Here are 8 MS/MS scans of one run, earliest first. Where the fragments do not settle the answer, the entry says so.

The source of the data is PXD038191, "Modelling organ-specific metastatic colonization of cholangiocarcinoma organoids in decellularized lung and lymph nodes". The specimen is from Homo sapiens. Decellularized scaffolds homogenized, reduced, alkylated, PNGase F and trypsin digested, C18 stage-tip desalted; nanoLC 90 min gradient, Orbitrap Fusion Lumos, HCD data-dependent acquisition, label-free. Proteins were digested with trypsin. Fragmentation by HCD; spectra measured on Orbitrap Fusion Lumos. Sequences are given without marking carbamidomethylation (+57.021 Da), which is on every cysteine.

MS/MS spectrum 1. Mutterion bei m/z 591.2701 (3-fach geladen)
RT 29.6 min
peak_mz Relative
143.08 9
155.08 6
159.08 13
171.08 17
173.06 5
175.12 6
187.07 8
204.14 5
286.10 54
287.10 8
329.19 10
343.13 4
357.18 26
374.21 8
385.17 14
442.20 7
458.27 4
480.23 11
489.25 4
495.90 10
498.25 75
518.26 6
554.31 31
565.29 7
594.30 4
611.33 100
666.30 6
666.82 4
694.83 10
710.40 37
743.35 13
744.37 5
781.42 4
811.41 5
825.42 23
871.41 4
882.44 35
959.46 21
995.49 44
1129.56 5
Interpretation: DGNPGSDGLP(+15.99)GRDGSP(+15.99)GGK
Confidence: 0.70
Fragment ions:
204.14 → y2
374.21 → y4
518.26 → y6
959.46 → y10
480.23 → y10^2
1129.56 → y12
565.29 → y12^2
694.83 → y15^2
743.35 → y16^2
495.90 → y16^3
173.06 → b2
357.18 → y4-NH3

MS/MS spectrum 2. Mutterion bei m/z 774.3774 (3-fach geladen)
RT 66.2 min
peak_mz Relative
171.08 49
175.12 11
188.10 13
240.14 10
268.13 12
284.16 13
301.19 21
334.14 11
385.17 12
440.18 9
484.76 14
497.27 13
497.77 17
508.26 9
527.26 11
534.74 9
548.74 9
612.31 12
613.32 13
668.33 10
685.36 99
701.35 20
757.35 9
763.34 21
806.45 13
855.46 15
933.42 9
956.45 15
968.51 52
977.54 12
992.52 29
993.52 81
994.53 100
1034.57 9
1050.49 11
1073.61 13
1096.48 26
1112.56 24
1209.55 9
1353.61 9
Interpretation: GP(+15.99)P(+15.99)GDHGLP(+15.99)GYLGSP(+15.99)GIP(+15.99)GVDGPK
Confidence: 0.40
Fragment ions:
301.19 → y3
685.36 → y7
855.46 → y9
968.51 → y10
484.76 → y10^2
1112.56 → y12
171.08 → b2
763.34 → b8
933.42 → b10
1096.48 → b11
548.74 → b11^2
1209.55 → b12
1353.61 → b14
284.16 → y3-NH3
497.27 → y5-H2O
668.33 → y7-NH3
334.14 → internal P(+15.99)GY
385.17 → internal P(+15.99)GVD

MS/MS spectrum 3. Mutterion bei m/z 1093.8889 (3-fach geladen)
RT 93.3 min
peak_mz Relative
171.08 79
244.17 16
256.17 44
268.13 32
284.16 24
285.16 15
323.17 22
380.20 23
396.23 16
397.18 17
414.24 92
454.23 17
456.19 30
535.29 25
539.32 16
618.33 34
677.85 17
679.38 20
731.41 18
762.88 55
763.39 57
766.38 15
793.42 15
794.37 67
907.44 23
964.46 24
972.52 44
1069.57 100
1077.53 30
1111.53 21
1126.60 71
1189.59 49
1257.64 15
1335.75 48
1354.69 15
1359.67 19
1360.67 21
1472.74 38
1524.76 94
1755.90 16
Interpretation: GP(+15.99)IGAPGIGGPP(+15.99)GEP(+15.99)GLP(+15.99)GIP(+15.99)GPMGPP(+15.99)GAIGFP(+15.99)GPK
Confidence: 0.40
Fragment ions:
244.17 → y2
414.24 → y4
618.33 → y6
731.41 → y7
972.52 → y10
1069.57 → y11
535.29 → y11^2
1126.60 → y12
1257.64 → y13
1354.69 → y14
677.85 → y14^2
1524.76 → y16
762.88 → y16^2
171.08 → b2
284.16 → b3
679.38 → b8
793.42 → b10
1189.59 → b14
1359.67 → b16
1472.74 → b17
1755.90 → b20
396.23 → y4-H2O
323.17 → b4-H2O
256.17 → a3
268.13 → internal GPP(+15.99)
285.16 → internal GIGG
397.18 → internal PP(+15.99)GE
454.23 → internal P(+15.99)GLP(+15.99)G
456.19 → internal P(+15.99)GPMG
763.39 → y16^2 iso1
1360.67 → b16 iso1

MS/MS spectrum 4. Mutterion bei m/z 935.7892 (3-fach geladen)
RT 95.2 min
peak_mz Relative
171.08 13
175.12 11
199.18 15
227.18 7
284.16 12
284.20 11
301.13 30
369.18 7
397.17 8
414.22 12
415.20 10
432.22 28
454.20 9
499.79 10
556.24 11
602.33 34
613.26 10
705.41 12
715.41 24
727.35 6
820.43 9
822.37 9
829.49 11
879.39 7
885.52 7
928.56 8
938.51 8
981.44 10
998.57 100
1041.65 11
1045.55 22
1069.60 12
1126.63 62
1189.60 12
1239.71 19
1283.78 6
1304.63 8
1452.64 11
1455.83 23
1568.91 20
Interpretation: IIGIFSGHQWVDM(+15.99)N(+0.98)GSPQDFNVAVR picked at isotope +1
Confidence: 0.85
Fragment ions:
175.12 → y1
705.41 → y6
820.43 → y7
1045.55 → y9
1189.60 → y11
1304.63 → y12
227.18 → b2
284.20 → b3
199.18 → a2

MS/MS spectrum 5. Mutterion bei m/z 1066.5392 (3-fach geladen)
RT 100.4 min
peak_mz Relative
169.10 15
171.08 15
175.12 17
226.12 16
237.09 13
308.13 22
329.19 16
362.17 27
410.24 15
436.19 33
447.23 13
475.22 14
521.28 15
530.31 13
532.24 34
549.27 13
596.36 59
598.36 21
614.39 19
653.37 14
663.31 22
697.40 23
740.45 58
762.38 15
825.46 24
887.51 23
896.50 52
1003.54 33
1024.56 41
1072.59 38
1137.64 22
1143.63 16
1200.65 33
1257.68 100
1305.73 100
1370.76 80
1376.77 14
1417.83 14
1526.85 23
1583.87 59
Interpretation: VFDLQQN(+0.98)LGSVN(+0.98)VSTGCAPALQAQTPGLGPR
Confidence: 0.35
Lower-ranked matches: VFDLQQ(+0.98)NLGSVN(+0.98)VSTGCAPALQAQTPGLGPR [0.10]; VFDLQ(+0.98)QNLGSVN(+0.98)VSTGCAPALQAQTPGLGPR [0.10]; VFDLQQ(+0.98)N(+0.98)LGSVNVSTGCAPALQAQTPGLGPR [0.10]
Too few site-determining ions to place the modification firmly.
Fragment ions under the best match:
175.12 → y1
329.19 → y3
596.36 → y6
697.40 → y7
825.46 → y8
896.50 → y9
1024.56 → y10
1137.64 → y11
1305.73 → y13
653.37 → y13^2
1376.77 → y14
362.17 → b3
410.24 → internal PALQ

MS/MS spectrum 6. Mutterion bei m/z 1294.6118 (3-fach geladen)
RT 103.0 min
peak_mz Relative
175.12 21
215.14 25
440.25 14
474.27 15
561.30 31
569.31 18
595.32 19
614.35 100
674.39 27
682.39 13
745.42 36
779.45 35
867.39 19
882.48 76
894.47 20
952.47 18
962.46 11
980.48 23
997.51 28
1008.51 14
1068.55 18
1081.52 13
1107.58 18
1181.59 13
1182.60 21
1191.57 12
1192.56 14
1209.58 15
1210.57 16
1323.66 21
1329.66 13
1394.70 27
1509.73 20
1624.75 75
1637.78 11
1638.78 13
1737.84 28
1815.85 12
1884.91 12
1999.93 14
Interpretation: EIGEATEHLTQLEADLTDVQDENFNAN(+0.98)HALSGLER picked at isotope +1
Confidence: 0.85
Fragment ions:
175.12 → y1
474.27 → y4
561.30 → y5
674.39 → y6
745.42 → y7
882.48 → y8
997.51 → y9
1068.55 → y10
1182.60 → y11
1329.66 → y12
1815.85 → y16
867.39 → b8
980.48 → b9
1081.52 → b10
1209.58 → b11
1637.78 → b15
962.46 → b9-H2O
1191.57 → b11-H2O
1192.56 → b11-NH3
1210.57 → b22-H2O^2
215.14 → a2
952.47 → a9
1181.59 → a11
1638.78 → b15 iso1

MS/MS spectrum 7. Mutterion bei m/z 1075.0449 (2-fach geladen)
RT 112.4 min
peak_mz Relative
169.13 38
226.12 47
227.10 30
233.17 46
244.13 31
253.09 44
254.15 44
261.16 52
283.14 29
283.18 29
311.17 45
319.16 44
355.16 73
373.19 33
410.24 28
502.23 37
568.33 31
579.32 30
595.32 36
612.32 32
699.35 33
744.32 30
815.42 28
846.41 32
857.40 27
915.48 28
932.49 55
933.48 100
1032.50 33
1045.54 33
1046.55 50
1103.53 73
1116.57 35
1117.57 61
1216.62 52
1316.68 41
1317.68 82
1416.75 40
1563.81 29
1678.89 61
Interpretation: FLVHDSFWALPEQFLGN(+0.98)K
Confidence: 0.98
Fragment ions:
319.16 → y3
579.32 → y5
933.48 → y8
1046.55 → y9
1117.57 → y10
261.16 → b2
612.32 → b5
699.35 → b6
846.41 → b7
1032.50 → b8
1103.53 → b9
1216.62 → b10
244.13 → y2-H2O
233.17 → a2
355.16 → internal PEQ
502.23 → internal PEQF

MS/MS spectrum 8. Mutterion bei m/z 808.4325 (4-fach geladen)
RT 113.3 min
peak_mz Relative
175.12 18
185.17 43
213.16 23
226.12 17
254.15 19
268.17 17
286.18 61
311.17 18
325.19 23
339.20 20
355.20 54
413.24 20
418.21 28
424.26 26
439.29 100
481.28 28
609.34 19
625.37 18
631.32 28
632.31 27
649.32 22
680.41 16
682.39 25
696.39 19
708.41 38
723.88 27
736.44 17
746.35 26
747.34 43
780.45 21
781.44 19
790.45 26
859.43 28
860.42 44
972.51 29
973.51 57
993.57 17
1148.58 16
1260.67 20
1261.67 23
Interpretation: LVEAAEAHAQQLGQLALNLSSIILDVN(+0.98)QDR
Confidence: 0.85
Fragment ions:
175.12 → y1
418.21 → y3
632.31 → y5
747.34 → y6
860.42 → y7
973.51 → y8
1260.67 → y11
213.16 → b2
413.24 → b4
1148.58 → b11
1261.67 → b12
631.32 → b12^2
723.88 → b14^2
185.17 → a2